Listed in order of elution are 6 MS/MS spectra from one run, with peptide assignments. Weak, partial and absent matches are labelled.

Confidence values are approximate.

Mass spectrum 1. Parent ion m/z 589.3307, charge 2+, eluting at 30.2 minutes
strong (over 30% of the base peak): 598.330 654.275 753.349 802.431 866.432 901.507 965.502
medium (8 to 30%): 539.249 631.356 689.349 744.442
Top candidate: LVVLVDAM(ox)SSK, probability 99%
Peak assignments: {"539.249": "y5", "654.275": "y6", "689.349": "y7-CH4SO", "753.349": "y7", "802.431": "y8-CH4SO", "866.432": "y8", "901.507": "y9-CH4SO", "965.502": "y9"}

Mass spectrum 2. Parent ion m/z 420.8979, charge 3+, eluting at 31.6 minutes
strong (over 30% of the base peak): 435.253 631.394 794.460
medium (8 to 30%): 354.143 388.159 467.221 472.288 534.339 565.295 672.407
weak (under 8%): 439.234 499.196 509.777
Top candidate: LESHYPVLFR, probability 90%
Peak assignments: {"354.143": "int. ESH", "388.159": "int. SHY", "467.221": "b4", "509.777": "y8^2", "534.339": "y4", "565.295": "y9-H2O^2", "631.394": "y5", "794.460": "y6"}

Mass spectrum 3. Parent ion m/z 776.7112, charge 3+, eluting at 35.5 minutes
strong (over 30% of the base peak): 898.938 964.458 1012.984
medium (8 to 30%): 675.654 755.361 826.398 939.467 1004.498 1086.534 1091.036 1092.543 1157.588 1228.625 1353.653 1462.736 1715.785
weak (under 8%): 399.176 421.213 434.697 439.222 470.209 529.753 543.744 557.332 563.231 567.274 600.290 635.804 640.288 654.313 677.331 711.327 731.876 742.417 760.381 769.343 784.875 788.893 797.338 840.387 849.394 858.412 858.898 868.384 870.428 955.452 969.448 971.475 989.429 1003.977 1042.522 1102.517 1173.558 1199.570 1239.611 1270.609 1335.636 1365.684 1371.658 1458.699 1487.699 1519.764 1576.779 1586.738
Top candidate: FGVPMGYGGPHAAFLATSQEYK, probability 99%
Peak assignments: {"421.213": "y3-H2O", "439.222": "y3", "563.231": "int. PMGYGG", "567.274": "y4", "654.313": "y5", "675.654": "y19^3", "731.876": "y13^2", "755.361": "y6", "760.381": "y14^2", "788.893": "y15^2", "826.398": "y7", "870.428": "y16^2", "898.938": "y17^2", "955.452": "y18-H2O^2", "964.458": "y18^2", "1003.977": "y19-H2O^2", "1012.984": "y19^2", "1091.036": "y21^2", "1157.588": "y10", "1228.625": "y11", "1365.684": "y12", "1462.736": "y13", "1519.764": "y14", "1576.779": "y15"}

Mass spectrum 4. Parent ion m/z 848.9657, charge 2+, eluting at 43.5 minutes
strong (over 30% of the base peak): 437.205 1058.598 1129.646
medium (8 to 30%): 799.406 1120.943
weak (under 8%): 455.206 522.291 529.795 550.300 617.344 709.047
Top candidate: EPLDIAPGITLMDALK, probability 60%; something unlisted, probability 40%
Peak assignments: {"437.205": "b4-H2O", "455.206": "b4", "529.795": "y10^2", "1058.598": "y10", "1129.646": "y11"}

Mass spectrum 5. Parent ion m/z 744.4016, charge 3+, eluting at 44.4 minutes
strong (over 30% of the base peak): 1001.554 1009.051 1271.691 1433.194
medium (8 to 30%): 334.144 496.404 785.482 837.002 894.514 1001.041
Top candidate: AFDVTAEIIGNVTDSPLIEVK, probability 60%; something unlisted, probability 40%
Peak assignments: {"334.144": "b3", "785.482": "y7", "1001.554": "y9", "1271.691": "y12"}

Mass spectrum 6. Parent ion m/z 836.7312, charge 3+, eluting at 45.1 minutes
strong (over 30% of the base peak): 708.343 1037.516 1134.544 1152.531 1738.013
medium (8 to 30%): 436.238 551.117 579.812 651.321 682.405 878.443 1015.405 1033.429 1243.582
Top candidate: SGVFGSYDYGPLLDSLEGNTGFGR, probability 90%
Peak assignments: {"436.238": "y4", "651.321": "y6", "708.343": "y7", "1015.405": "b10-H2O", "1033.429": "b10", "1037.516": "y10", "1152.531": "y11", "1243.582": "b12"}

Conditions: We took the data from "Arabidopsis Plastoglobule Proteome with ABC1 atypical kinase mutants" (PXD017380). In terms of species, the sample is from Arabidopsis thaliana. Conditions of this sample: strain: Col-0; time: 2.5 weeks growth; medium: soil, 16 hour photoperiod. Proteins were digested with trypsin. Tandem mass spectra were obtained on Q Exactive.